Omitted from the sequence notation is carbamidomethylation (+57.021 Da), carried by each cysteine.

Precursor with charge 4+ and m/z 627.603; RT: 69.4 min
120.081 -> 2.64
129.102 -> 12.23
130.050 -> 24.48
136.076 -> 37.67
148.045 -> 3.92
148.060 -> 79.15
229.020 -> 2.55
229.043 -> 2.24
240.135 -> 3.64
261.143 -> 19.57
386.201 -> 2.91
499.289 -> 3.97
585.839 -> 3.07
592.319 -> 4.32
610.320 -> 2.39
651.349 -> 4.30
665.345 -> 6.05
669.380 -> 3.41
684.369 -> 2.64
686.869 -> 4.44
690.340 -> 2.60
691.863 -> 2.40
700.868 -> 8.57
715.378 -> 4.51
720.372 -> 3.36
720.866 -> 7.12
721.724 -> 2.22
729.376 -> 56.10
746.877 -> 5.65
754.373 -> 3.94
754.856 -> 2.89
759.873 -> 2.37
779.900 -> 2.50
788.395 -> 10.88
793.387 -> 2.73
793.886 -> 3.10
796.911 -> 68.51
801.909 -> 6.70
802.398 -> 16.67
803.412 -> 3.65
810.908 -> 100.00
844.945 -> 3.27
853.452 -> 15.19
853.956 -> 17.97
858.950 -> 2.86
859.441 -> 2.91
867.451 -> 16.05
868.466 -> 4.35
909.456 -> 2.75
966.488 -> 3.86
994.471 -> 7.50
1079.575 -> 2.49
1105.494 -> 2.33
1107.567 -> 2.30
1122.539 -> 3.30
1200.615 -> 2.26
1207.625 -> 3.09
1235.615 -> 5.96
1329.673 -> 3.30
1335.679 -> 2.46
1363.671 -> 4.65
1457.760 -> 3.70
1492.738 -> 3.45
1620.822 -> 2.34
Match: KELQRQASPSIVIALAGNKADLAN
Posterior probability: 0.60
Matched peaks:
* 802.40 = y8
* 585.84 = y12++
* 499.29 = b4
* 669.38 = b12++
* 240.14 = b2-H2O

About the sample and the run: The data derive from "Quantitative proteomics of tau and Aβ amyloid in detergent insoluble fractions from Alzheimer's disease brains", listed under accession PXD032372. Species: Homo sapiens. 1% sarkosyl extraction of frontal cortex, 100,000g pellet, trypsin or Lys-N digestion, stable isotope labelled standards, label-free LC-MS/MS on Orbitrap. Sample details: material: frontal cortex; clinical group: Alzheimer's disease. The proteins underwent Lys-N digestion. Acquisition details: instrument Orbitrap Eclipse, fragmentation HCD.